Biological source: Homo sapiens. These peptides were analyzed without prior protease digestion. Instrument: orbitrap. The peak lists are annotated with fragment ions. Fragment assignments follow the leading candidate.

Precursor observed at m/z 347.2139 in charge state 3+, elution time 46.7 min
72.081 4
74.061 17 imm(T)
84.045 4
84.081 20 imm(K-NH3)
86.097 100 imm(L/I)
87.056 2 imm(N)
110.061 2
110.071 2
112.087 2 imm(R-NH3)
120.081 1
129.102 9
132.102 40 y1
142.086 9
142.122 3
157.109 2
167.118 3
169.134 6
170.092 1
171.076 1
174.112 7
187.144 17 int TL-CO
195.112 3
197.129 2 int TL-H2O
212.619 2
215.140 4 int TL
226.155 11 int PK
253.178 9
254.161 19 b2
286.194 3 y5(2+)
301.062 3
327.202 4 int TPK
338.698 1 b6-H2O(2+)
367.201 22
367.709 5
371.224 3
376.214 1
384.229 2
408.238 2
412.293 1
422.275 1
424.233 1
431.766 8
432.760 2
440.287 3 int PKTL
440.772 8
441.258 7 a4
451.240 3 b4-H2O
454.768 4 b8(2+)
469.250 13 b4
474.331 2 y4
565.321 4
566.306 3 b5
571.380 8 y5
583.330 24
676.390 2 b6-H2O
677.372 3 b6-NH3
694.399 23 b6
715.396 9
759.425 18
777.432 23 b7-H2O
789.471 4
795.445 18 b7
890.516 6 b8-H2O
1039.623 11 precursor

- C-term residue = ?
  Leucine or isoleucine [L/I].

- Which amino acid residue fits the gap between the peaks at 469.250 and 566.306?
  gap=97.056; residue=proline (P); residue mass=97.053

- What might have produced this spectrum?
  RPNTPKTLL (0.99)

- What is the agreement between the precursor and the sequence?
  Calc. m/z 347.2135, error +1.2 ppm.

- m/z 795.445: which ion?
  m/z: 795.445 | Ion: b7 | Description: the first 7 residues (RPNTPKT), charge 1+

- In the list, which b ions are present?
  b2, b4, b5, b6, b7 and b8.

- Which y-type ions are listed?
  y1, y4 and y5.